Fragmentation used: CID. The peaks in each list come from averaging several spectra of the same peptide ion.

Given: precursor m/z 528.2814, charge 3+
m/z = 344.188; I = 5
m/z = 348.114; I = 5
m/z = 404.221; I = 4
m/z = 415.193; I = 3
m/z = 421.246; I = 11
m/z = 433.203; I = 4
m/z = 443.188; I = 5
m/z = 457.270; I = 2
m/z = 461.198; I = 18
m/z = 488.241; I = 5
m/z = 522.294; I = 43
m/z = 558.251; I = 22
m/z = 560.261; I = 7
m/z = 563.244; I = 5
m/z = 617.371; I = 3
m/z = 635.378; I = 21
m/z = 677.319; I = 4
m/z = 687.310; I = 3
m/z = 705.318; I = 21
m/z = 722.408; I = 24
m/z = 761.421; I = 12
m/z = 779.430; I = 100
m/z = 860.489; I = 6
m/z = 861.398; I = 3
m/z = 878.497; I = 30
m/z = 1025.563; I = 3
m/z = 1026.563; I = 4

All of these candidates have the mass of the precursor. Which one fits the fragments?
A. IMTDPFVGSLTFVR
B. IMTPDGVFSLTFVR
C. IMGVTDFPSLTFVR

Answer: A
b and y ions matched to peaks: 11 for A, 7 for B and 5 for C.

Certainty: 0.99
Peaks accounted for: 344.19 (int. PFV), 348.11 (int. MTD), 404.22 (y(3)-17), 421.25 (y(3)), 433.20 (a(4)), 443.19 (b(4)-18), 461.20 (b(4)), 488.24 (int. PFVGS), 522.29 (y(4)), 558.25 (b(5)), 617.37 (y(5)-18), 635.38 (y(5)), 677.32 (a(6)), 687.31 (b(6)-18), 705.32 (b(6)), 722.41 (y(6)), 761.42 (y(7)-18), 779.43 (y(7)), 860.49 (y(8)-18), 861.40 (b(8)), 878.50 (y(8)), 1025.56 (y(9))